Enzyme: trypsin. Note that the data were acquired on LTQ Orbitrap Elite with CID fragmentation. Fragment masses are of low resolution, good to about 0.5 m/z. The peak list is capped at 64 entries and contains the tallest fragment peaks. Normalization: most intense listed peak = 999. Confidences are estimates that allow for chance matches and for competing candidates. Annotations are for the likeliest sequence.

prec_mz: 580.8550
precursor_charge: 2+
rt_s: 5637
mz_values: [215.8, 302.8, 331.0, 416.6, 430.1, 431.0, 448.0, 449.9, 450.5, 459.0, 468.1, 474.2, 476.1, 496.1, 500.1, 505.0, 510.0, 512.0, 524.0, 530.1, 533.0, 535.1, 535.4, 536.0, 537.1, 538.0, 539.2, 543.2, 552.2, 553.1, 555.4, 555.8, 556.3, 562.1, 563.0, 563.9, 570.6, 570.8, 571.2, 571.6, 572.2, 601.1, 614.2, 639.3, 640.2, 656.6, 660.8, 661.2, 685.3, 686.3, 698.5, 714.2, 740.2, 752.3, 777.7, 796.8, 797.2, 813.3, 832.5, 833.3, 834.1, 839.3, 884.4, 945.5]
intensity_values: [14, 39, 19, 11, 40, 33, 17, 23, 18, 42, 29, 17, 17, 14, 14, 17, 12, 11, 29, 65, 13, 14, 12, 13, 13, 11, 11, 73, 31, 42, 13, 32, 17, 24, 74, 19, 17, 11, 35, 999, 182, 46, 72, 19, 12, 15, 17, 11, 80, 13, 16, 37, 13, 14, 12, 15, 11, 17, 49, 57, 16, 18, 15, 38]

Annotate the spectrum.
{"y4": 430.1, "y5 +I": 543.2, "y6 +A": 614.2, "y7 +A": 685.3, "y8 +F": 832.5, "y9 +L": 945.5, "b4-NH3": 459.0, "b5-NH3": 530.1, "b6-NH3": 601.1, "b7-NH3": 714.2, "prec-H2O^2": 571.6, "y7+i": 686.3}

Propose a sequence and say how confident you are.
QSLFAAIVALK
Chance of being right: 99%

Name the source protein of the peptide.
Stress responsive protein (A4A59_33220, A0A154I919, Rhizobium leguminosarum), residues 20 to 30; it is shared, with other genes numbering 13.

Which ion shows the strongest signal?
m/z 571.6 corresponds to prec-H2O^2, i.e. the whole peptide after loss of water.